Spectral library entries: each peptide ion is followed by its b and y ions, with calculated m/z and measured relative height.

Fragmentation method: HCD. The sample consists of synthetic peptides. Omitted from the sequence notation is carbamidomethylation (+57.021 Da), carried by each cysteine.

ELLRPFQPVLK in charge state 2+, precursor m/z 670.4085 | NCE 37
147.11 [40] y1; 243.13 [8] b2; 260.20 [39] y2; 356.22 [3] b3
442.75 [30] b7 2+; 456.32 [13] y4; 491.28 [9] b8 2+; 512.32 [16] b4
756.44 [14] b6; 828.50 [6] y7; 884.50 [100] b7; 981.55 [3] b8
1080.62 [34] b9; 1193.70 [10] b10

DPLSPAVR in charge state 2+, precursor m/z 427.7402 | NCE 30
175.12 [18] y1; 213.09 [31] b2; 221.64 [9] y4 2+; 265.16 [1] y5 2+
274.19 [2] y2; 326.17 [16] b3; 345.22 [5] y3; 370.23 [7] y7 2+
413.20 [8] b4; 442.28 [90] y4; 529.31 [100] y5; 642.39 [44] y6
739.45 [1] y7

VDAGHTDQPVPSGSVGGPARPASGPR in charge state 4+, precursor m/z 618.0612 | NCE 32
215.10 [1] b2; 412.68 [5] b8 2+; 461.21 [6] b9 2+; 483.92 [8] y16 3+
511.78 [3] y11 2+; 561.31 [1] y12 2+; 584.32 [1] y6; 604.83 [1] y13 2+
633.34 [5] y14 2+; 676.86 [8] y15 2+; 696.29 [2] b7; 725.38 [100] y16 2+
824.35 [20] b8; 1020.47 [2] b10

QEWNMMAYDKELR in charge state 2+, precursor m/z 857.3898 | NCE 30
175.12 [19] y1; 258.11 [46] b2; 288.20 [47] y2; 417.25 [13] y3
444.19 [20] b3; 545.34 [53] y4; 558.23 [11] b4; 578.78 [10] y9 2+
635.80 [15] y10 2+; 660.37 [25] y5; 689.27 [9] b5; 728.84 [53] y11 2+
793.36 [14] y12 2+; 820.31 [2] b6; 823.43 [53] y6; 891.35 [1] b7
894.47 [93] y7; 1025.51 [100] y8; 1156.55 [52] y9; 1270.59 [55] y10
1426.58 [2] b11; 1456.67 [42] y11; 1585.71 [4] y12

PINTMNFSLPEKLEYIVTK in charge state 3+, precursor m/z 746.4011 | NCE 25
147.11 [6] y1; 211.14 [25] b2; 248.16 [9] y2; 325.19 [9] b3
347.23 [6] y3; 426.23 [6] b4; 610.35 [31] y10 2+; 623.38 [3] y5
840.96 [12] y14 2+; 865.50 [3] y7; 905.42 [6] b8; 906.48 [16] y15 2+
957.01 [19] y16 2+; 995.52 [6] b17 2+; 1014.03 [100] y17 2+; 1018.50 [3] b9
1070.57 [16] y18 2+; 1219.69 [22] y10

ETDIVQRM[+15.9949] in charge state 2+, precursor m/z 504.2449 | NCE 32
166.05 [62] y1; 231.10 [5] b2; 275.14 [2] y4 2+; 322.15 [16] y2
331.69 [2] y5 2+; 346.12 [13] b3; 450.21 [59] y3; 549.28 [100] y4
662.37 [18] y5; 777.39 [29] y6; 842.44 [6] b7; 878.44 [2] y7

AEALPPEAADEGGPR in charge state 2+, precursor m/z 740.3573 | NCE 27
201.09 [6] b2; 272.12 [30] b3; 385.21 [7] b4; 386.21 [2] y4
482.26 [1] b5; 499.73 [3] y10 2+; 515.26 [2] y5; 548.26 [100] y11 2+
604.80 [2] y12 2+; 772.36 [1] y8; 998.45 [7] y10; 1095.51 [51] y11

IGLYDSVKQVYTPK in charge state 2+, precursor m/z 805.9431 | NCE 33
147.11 [21] y1; 171.11 [9] b2; 244.17 [100] y2; 284.20 [21] b3
345.21 [18] y3; 508.28 [6] y4; 562.29 [6] b5; 607.34 [6] y5
664.35 [21] y11 2+; 720.89 [12] y12 2+; 735.40 [9] y6; 749.40 [15] y13 2+
863.50 [15] y7; 962.57 [6] y8; 1004.54 [12] b9; 1049.60 [15] y9
1103.61 [15] b10; 1164.63 [24] y10; 1266.67 [9] b11; 1327.69 [12] y11
1367.72 [12] b12

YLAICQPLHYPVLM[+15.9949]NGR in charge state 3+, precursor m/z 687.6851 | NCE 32
175.12 [8] y1; 277.15 [81] b2; 348.19 [49] b3; 401.72 [5] y7 2+
551.78 [6] y9 2+; 606.30 [7] y5; 608.32 [5] y10 2+; 656.85 [43] y11 2+
800.89 [57] y13 2+; 802.42 [83] y7; 857.43 [30] y14 2+; 892.95 [100] y15 2+
949.49 [15] y16 2+; 965.49 [43] y8; 1102.55 [21] y9; 1312.68 [26] y11

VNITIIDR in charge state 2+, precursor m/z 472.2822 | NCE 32
175.12 [36] y1; 214.12 [71] b2; 290.15 [5] y2; 327.20 [3] b3
403.23 [22] y3; 428.25 [2] b4; 516.31 [51] y4; 617.36 [100] y5
730.45 [62] y6; 844.49 [32] y7